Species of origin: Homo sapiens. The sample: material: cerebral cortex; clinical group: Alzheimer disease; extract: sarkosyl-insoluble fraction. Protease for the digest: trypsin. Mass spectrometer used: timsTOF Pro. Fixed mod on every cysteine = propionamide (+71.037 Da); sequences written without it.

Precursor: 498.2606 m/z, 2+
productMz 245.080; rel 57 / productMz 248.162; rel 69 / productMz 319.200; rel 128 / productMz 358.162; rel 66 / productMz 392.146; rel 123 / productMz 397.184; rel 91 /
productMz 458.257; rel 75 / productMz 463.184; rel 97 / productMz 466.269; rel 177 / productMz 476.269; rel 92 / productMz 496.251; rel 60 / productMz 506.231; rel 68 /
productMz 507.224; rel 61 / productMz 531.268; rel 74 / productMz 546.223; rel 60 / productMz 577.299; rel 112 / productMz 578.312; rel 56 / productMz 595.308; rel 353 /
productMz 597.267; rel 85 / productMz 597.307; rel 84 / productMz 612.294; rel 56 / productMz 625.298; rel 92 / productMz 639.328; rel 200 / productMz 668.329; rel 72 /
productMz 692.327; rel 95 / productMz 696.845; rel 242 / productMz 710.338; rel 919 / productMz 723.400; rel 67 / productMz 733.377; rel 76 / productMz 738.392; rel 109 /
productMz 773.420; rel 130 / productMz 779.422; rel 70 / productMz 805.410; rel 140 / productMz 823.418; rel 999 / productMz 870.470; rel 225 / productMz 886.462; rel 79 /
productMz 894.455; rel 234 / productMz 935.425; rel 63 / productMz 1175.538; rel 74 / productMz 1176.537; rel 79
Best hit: TALDEFATK [firm]
Molecular formula: C44H70N10O16
Error: +9.6 ppm
Taxon: Homo sapiens
Precursor neutral mass: 994.507 Da
Residues whose order the peaks leave open: T8-K9
Peak assignments:
productMz 245.080; rel 57; label none / productMz 248.162; rel 69; label y2 / productMz 319.200; rel 128; label y3 / productMz 358.162; rel 66; label internal-LDE / productMz 392.146; rel 123; label internal-DEF / productMz 397.184; rel 91; label none /
productMz 458.257; rel 75; label none / productMz 463.184; rel 97; label internal-DEFA / productMz 466.269; rel 177; label y4 / productMz 476.269; rel 92; label none / productMz 496.251; rel 60; label none / productMz 506.231; rel 68; label none /
productMz 507.224; rel 61; label none / productMz 531.268; rel 74; label none / productMz 546.223; rel 60; label none / productMz 577.299; rel 112; label y5-H2O / productMz 578.312; rel 56; label none / productMz 595.308; rel 353; label y5 /
productMz 597.267; rel 85; label none / productMz 597.307; rel 84; label none / productMz 612.294; rel 56; label none / productMz 625.298; rel 92; label none / productMz 639.328; rel 200; label none / productMz 668.329; rel 72; label none /
productMz 692.327; rel 95; label y6-H2O / productMz 696.845; rel 242; label none / productMz 710.338; rel 919; label y6 / productMz 723.400; rel 67; label none / productMz 733.377; rel 76; label none / productMz 738.392; rel 109; label none /
productMz 773.420; rel 130; label none / productMz 779.422; rel 70; label none / productMz 805.410; rel 140; label y7-H2O / productMz 823.418; rel 999; label y7 / productMz 870.470; rel 225; label none / productMz 886.462; rel 79; label none /
productMz 894.455; rel 234; label y8 / productMz 935.425; rel 63; label none / productMz 1175.538; rel 74; label none / productMz 1176.537; rel 79; label none